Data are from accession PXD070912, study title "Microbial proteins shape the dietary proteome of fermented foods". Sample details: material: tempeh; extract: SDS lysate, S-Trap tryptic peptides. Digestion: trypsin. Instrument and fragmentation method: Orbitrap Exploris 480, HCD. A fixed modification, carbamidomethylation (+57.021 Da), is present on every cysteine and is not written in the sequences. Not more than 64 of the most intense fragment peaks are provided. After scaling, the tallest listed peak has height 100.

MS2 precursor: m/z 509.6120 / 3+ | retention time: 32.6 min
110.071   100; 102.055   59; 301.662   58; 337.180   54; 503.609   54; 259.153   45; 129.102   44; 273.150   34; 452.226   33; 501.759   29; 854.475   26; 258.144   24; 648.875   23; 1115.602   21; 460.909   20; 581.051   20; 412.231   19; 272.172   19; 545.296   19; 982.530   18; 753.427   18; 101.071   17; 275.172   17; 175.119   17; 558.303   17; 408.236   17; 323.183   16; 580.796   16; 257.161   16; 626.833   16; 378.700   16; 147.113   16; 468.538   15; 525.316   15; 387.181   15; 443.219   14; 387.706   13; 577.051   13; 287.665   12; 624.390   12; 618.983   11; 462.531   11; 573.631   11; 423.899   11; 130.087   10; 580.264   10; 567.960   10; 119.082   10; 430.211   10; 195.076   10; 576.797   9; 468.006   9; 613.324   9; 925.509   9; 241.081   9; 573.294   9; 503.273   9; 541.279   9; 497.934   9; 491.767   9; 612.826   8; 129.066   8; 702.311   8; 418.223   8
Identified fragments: imm(H) at 110.07, imm(E) at 102.06, b6^2+ at 301.66, b7^2+ at 337.18, precursor-18^3+ at 503.61, y1-18 at 129.10, b5^2+ at 273.15, b9^2+ at 452.23, b10^2+ at 501.76, y7 at 854.48, y2-17 at 258.14, b11 at 1115.60, y3 at 412.23, b5 at 545.30, y9 at 982.53, y6 at 753.43, imm(Q) at 101.07, y2 at 275.17, b11^2+ at 558.30, b4 at 408.24, y2-18 at 257.16, b12^2+ at 626.83, b8-18^2+ at 378.70, y1 at 147.11, y4 at 525.32, b9-18^2+ at 443.22, b8^2+ at 387.71, y5 at 624.39, y1-17 at 130.09, y8 at 925.51, y9^2+ at 491.77, internal-GA at 129.07
Rank 1: RPPGHGATEVLHQK
Posterior probability: 99%
Molecular formula: C66H107N23O19; Monoisotopic mass: 1525.8114 Da; Mass error: +1.8 ppm; Matched intensity: 66%; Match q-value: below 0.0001; Neutral mass: 1525.814 Da; Order not shown by the fragments: R1-G4